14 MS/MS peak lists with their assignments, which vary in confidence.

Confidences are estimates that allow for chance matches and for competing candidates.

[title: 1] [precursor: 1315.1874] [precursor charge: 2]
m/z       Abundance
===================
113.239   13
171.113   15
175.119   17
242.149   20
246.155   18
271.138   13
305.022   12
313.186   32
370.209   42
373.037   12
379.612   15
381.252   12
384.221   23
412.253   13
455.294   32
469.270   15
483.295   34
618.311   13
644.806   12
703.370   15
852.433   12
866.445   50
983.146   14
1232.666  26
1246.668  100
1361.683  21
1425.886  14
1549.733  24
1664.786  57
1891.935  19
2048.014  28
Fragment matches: y1 at 175.119, y2 at 246.155, y7 at 703.370, y8 at 866.445, y12 at 1246.668, y13 at 1361.683, y16 at 1664.786, y18 at 1891.935, y20 at 2048.014, b2 at 171.113, b3 at 242.149, b4 at 313.186, b5 at 370.209, b6 at 483.295, a6 at 455.294, PLAV internal at 381.252, VGVQ internal at 384.221
Possible identities:
1. AVAAGIVGVQVDGMDPLAVYAATAE[Methyl]AR (75%)
Precursor neutral mass: 2628.360 Da

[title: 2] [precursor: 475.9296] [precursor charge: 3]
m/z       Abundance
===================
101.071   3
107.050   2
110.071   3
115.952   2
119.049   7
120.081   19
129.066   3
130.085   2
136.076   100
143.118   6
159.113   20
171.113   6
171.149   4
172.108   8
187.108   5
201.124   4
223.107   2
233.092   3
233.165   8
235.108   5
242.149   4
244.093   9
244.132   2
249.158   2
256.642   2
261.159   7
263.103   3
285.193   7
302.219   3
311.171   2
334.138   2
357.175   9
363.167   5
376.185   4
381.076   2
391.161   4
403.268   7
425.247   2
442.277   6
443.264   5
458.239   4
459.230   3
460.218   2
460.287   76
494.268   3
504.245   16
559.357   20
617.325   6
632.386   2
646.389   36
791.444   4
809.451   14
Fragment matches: y2 at 302.219, y3 at 403.268, y4 at 460.287, y5 at 559.357, y6 at 646.389, y7 at 809.451, b2 at 171.113, b3 at 242.149, b4 at 357.175, b5 at 504.245, b6 at 617.325, y1-NH3 at 172.108, y2-NH3 at 285.193, y4-H2O at 442.277, y4-NH3 at 443.264, y7-H2O at 791.444, a2 at 143.118, GA-CO internal at 101.071, GA internal at 129.066, SV-CO internal at 159.113, SV internal at 187.108, FL-CO internal at 233.165, DF-CO internal at 235.108, GAD internal at 244.093, FL internal at 261.159, DF internal at 263.103, ADF internal at 334.138, DFL internal at 376.185, GADF internal at 391.161, immonium F at 120.081, immonium Y at 136.076
Possible identities:
1. IGADFLYSVGTLR[Methyl] (90%)
Molecular formula: C66H104N16O19
Calculated mass: 1424.7664 Da
Cleavages seen: 10 of 12
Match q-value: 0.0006
Precursor neutral mass: 1424.767 Da

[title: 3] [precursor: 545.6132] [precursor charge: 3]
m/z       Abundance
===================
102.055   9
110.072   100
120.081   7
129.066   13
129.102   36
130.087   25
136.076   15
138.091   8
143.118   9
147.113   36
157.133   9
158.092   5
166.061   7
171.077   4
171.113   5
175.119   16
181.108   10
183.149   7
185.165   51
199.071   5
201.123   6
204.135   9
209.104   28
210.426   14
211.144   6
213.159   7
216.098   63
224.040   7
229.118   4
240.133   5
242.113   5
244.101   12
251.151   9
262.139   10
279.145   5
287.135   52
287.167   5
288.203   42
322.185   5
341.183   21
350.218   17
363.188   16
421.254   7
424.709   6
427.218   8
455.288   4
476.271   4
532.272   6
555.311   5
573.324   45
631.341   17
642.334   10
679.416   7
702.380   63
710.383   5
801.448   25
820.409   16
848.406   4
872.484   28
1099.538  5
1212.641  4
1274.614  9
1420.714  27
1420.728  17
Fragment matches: y1 at 147.113, y5 at 573.324, y5++ at 287.167, y6 at 702.380, b11 at 1274.614, y1-H2O at 129.102, y1-NH3 at 130.087, y3-H2O at 341.183, y5-H2O at 555.311, b6-H2O at 642.334, ITDP internal at 427.218, immonium E at 102.055, immonium F at 120.081
Possible identities:
1. QFIVDGRDEITDPK with an M+2 precursor (35%)
Precursor neutral mass: 1633.818 Da (M+2 peak)

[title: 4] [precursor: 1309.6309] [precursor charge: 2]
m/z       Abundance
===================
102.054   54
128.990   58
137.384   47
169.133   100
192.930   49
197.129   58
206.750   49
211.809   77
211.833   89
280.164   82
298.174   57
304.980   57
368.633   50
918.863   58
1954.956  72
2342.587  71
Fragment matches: y17 at 1954.956
Possible identities:
1. TMAMLDRFGMDDSTPIQSKMVSR with an M+1 precursor (45%)
Precursor neutral mass: 2617.247 Da (M+1 peak)

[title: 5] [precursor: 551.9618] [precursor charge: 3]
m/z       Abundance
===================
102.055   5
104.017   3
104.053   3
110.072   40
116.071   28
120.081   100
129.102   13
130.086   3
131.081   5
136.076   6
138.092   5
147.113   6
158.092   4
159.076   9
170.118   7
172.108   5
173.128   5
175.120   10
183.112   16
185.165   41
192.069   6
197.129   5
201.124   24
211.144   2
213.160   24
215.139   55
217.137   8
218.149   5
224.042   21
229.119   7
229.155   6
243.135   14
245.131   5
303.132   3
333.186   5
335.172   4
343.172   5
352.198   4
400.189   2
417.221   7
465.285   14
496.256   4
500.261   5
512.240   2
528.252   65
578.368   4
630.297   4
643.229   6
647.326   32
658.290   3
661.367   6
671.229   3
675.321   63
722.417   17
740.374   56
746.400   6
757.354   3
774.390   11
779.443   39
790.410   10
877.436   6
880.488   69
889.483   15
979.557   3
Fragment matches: y2 at 352.198, y3 at 465.285, y4 at 578.368, y6 at 722.417, y7 at 779.443, y8 at 880.488, y9 at 979.557, b3 at 343.172, b4 at 400.189, b5 at 528.252, b6 at 675.321, b7 at 774.390, y1-NH3 at 172.108, y2-NH3 at 335.172, y14-H2O++ at 740.374, b6-NH3 at 658.290, b7-NH3 at 757.354, a5 at 500.261, a6 at 647.326, a7 at 746.400, TG-CO internal at 131.081, TG internal at 159.076, VT-CO internal at 173.128, VT-H2O internal at 183.112, VT internal at 201.124, TGGS internal at 303.132, immonium F at 120.081, immonium Y at 136.076
Possible identities:
1. RADGQFVTGGSILYR[Methyl] (70%)
Precursor neutral mass: 1652.864 Da

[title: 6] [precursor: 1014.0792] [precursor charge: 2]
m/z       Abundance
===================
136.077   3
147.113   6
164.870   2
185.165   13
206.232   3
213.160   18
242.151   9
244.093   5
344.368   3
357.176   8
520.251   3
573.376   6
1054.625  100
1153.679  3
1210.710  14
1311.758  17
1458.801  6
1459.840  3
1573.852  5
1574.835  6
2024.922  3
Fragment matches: y5 at 573.376, y10 at 1054.625, y11 at 1153.679, y12 at 1210.710, y13 at 1311.758, y15 at 1573.852, b2 at 213.160, a2 at 185.165, LQ internal at 242.151, QD internal at 244.093, LQD internal at 357.176
Possible identities:
1. VILQDFTGVPAVVDLASLR[Methyl] (25%)
2. VILQDFTGVPAVVD[Methyl]LASLR (10%)
Precursor neutral mass: 2026.144 Da

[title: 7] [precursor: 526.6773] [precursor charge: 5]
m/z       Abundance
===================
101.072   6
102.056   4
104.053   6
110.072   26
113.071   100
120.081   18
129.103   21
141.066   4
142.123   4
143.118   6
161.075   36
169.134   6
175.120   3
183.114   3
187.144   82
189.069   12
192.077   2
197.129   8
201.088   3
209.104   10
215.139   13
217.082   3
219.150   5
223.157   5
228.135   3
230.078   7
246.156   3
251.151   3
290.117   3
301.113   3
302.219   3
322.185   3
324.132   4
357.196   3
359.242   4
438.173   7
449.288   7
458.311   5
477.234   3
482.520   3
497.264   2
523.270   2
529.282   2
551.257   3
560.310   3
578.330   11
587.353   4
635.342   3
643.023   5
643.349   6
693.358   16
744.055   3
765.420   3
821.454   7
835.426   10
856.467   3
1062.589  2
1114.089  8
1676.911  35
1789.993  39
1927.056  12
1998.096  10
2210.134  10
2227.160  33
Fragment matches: y2 at 302.219, y3 at 449.288, y4 at 578.330, y5 at 693.358, y6 at 821.454, y8 at 1062.589, y12++ at 765.420, y13 at 1676.911, y14 at 1789.993, y15 at 1927.056, y15+++ at 643.023, y16 at 1998.096, y18 at 2227.160, y18++ at 1114.089, b2 at 189.069, b3 at 290.117, b9++ at 477.234, y18-NH3 at 2210.134, a2 at 161.075, TL-CO internal at 187.144, TL-H2O internal at 197.129, AH internal at 209.104, TL internal at 215.139, HI-CO internal at 223.157, LN internal at 228.135, ND internal at 230.078, HI internal at 251.151, NDA internal at 301.113, AHI internal at 322.185, DAH internal at 324.132, NDAH internal at 438.173, immonium Q at 101.072, immonium E at 102.056, immonium M at 104.053, immonium H at 110.072, immonium F at 120.081
Possible identities:
1. GMTLNDAHIFVRPDQIKDEFIR[Methyl] (50%)
2. GMTLNDAHIFVRPDQIKDE[Methyl]FIR (25%)
Precursor neutral mass: 2628.350 Da

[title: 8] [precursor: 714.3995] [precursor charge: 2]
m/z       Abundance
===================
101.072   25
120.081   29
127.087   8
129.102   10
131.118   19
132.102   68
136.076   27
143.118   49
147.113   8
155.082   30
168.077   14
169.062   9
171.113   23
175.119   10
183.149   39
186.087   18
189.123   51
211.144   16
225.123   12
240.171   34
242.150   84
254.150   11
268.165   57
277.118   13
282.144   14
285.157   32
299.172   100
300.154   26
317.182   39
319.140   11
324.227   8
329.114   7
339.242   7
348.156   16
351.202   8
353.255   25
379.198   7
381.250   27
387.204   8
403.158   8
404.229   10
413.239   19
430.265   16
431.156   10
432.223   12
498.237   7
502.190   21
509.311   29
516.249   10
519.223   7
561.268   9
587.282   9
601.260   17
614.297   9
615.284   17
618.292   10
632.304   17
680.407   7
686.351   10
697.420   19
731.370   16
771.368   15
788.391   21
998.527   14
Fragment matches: y1 at 132.102, y2 at 189.123, y3 at 317.182, y4 at 430.265, y7 at 697.420, b2 at 171.113, b3 at 285.157, b4 at 432.223, b5 at 561.268, b6 at 632.304, b7 at 731.370, b8 at 788.391, b10 at 998.527, y3-H2O at 299.172, y3-NH3 at 300.154, y4-NH3 at 413.239, y7-NH3 at 680.407, b6-H2O at 614.297, b6-NH3 at 615.284, b8-NH3 at 771.368, a2 at 143.118, a4 at 404.229, VGP internal at 254.150, GPI internal at 268.165, GNF internal at 319.140, PIL internal at 324.227, FEA internal at 348.156, GPIL internal at 381.250, PILQG internal at 509.311, immonium Q at 101.072, immonium F at 120.081
Possible identities:
1. LGNFEAVGPILQGL (99%)
Molecular formula: C66H106N16O19
Calculated mass: 1426.7820 Da
Cleavages seen: 11 of 13
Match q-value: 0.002
Precursor neutral mass: 1426.784 Da

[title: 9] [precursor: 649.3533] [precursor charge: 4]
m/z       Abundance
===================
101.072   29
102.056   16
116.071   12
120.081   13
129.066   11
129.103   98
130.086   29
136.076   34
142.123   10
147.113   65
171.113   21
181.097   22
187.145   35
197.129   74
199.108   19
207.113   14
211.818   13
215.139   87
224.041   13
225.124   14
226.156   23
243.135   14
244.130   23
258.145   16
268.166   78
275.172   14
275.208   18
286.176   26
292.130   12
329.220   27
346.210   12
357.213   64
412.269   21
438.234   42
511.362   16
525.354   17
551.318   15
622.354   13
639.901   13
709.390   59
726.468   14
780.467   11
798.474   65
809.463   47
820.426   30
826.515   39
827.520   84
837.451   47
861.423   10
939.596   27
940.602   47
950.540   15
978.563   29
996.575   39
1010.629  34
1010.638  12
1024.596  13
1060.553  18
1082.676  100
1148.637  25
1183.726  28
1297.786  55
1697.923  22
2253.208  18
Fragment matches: y1 at 147.113, y7 at 861.423, y9 at 1060.553, y15 at 1697.923, y20 at 2253.208, b2 at 243.135, y1-H2O at 129.103, y1-NH3 at 130.086, b2-H2O at 225.124, a1 at 102.056, a2 at 215.139
Possible identities:
1. ELVDNTPKPLKEGIAKEEAE[Methyl]ELK (10%)
2. ELVDNTPKPLKEGIAKE[Methyl]EAEELK (10%)
3. ELVDNTPKPLKEGIAKEE[Methyl]AEELK (10%)
4. ELVDNTPKPLKEGIAKEEAEE[Methyl]LK (10%)
Precursor neutral mass: 2593.384 Da

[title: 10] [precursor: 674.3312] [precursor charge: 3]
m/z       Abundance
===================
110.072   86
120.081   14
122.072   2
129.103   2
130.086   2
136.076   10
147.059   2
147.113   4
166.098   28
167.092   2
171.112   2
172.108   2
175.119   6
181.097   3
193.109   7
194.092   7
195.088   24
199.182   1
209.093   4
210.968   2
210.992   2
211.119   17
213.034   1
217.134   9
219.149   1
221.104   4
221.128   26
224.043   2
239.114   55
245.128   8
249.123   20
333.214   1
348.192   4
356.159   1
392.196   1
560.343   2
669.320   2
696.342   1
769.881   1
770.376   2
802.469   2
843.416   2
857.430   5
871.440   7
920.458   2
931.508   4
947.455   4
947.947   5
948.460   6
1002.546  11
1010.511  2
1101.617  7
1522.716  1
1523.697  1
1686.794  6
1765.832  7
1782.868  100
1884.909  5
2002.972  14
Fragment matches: y1 at 175.119, y6 at 857.430, y10++ at 696.342, y11++ at 769.881, y12++ at 843.416, y13 at 1782.868, b2 at 239.114, y7-NH3 at 1010.511, b2-H2O at 221.104, a2 at 211.119, PF-CO internal at 217.134, PF internal at 245.128, PFF internal at 392.196, immonium H at 110.072, immonium F at 120.081, immonium Y at 136.076, y11++ isotope at 770.376
Possible identities:
1. HTPFFSNYR[Methyl]PQFYFR (35%)
Precursor neutral mass: 2019.972 Da

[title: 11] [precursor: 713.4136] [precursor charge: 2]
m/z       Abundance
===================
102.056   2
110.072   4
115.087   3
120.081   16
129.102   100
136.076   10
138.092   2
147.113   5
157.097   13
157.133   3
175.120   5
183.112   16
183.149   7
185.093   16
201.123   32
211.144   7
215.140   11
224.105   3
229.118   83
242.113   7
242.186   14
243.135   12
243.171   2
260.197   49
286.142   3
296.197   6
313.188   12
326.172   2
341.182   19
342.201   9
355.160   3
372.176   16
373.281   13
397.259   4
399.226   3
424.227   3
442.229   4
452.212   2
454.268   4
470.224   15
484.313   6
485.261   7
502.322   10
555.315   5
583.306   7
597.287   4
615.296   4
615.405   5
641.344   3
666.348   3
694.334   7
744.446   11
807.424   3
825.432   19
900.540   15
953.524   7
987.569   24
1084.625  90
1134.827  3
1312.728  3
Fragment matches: no ion series assigned
Possible identities: unassigned
Precursor neutral mass: 1424.813 Da

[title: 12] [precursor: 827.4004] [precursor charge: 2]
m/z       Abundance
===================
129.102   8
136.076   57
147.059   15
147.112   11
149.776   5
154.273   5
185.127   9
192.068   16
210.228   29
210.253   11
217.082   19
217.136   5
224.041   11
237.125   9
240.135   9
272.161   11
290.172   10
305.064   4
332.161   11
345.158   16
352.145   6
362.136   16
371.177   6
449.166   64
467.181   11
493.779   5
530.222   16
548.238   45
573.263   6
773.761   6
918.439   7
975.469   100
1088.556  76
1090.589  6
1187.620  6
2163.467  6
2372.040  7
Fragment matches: y1 at 147.112, y2 at 290.172, y10 at 918.439, y11 at 975.469, y12 at 1088.556, y13 at 1187.620, b2 at 217.082, b4 at 467.181, y1-H2O at 129.102, y2-H2O at 272.161, b3-H2O at 362.136, b4-H2O at 449.166, b5-H2O at 548.238, a3 at 352.145, immonium Y at 136.076
Possible identities:
1. DTYSVIGGGDSAAAVE[Methyl]K (40%)
Precursor neutral mass: 1652.786 Da

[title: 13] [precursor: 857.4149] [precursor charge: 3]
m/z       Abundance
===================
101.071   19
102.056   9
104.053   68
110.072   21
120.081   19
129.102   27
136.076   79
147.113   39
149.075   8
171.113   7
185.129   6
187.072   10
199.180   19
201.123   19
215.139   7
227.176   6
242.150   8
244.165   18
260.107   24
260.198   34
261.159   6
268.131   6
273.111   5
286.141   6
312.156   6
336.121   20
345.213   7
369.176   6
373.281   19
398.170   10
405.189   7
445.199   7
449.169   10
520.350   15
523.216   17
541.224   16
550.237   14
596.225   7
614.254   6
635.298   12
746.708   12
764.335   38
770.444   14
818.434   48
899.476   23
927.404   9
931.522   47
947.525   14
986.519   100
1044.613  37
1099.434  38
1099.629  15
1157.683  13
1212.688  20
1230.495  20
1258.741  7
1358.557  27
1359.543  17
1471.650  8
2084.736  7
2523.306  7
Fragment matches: y1 at 147.113, y2 at 260.198, y3 at 373.281, y4 at 520.350, y6 at 770.444, y8 at 986.519, y10 at 1212.688, b6 at 635.298, b7 at 764.335, b8 at 927.404, b10++ at 550.237, b11 at 1230.495, b12 at 1358.557, b13 at 1471.650, y1-H2O at 129.102, b10-H2O++ at 541.224, GI internal at 171.113, LI-CO internal at 199.180, IS internal at 201.123, LI internal at 227.176, QL internal at 242.150, MQ internal at 260.107, FI internal at 261.159, N[Ammonia-loss]GI internal at 268.131, YGD internal at 336.121, SYF internal at 398.170, HN[Ammonia-loss]GI internal at 405.189, immonium Q at 101.071, immonium E at 102.056, immonium M at 104.053, immonium H at 110.072, immonium F at 120.081, immonium Y at 136.076
Possible identities:
1. MVHN[Ammonia-loss]GIEYGDMQLISESYFILK (70%)
Precursor neutral mass: 2569.223 Da

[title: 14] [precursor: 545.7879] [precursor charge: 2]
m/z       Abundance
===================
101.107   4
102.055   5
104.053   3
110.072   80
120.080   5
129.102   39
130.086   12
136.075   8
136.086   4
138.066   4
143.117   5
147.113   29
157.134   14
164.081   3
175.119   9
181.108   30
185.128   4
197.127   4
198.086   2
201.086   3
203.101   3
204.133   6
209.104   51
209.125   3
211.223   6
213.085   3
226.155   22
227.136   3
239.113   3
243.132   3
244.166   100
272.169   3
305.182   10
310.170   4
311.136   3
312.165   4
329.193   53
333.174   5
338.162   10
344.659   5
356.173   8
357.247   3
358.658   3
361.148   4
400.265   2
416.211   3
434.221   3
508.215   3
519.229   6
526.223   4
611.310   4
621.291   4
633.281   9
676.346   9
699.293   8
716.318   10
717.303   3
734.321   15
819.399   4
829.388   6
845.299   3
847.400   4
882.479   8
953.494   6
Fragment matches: y1 at 147.113, y2 at 244.166, y3 at 357.247, y7 at 882.479, y8 at 953.494, b2 at 209.104, b3 at 356.173, b4 at 519.229, b5 at 633.281, b6 at 734.321, b7 at 847.400, y1-H2O at 129.102, y1-NH3 at 130.086, y2-H2O at 226.155, y2-NH3 at 227.136, b3-H2O at 338.162, b6-H2O at 716.318, b6-NH3 at 717.303, b6-H2O++ at 358.658, b7-H2O at 829.388, a2 at 181.108, immonium K at 101.107, immonium H at 110.072, immonium F at 120.080, immonium Y at 136.075
Possible identities:
1. HAFYNTLPK (99%)
Molecular formula: C52H75N13O13
Calculated mass: 1089.5607 Da
Cleavages seen: 8 of 8
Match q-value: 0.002
Precursor neutral mass: 1089.561 Da

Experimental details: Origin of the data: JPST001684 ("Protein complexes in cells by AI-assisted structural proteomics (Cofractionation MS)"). Sample origin: Bacillus subtilis subsp. subtilis str. 168. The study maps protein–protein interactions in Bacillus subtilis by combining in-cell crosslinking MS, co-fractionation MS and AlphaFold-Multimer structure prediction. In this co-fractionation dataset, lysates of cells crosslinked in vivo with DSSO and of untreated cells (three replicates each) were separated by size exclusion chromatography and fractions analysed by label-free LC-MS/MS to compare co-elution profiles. Proteolysis: trypsin. MS instrument: Q Exactive.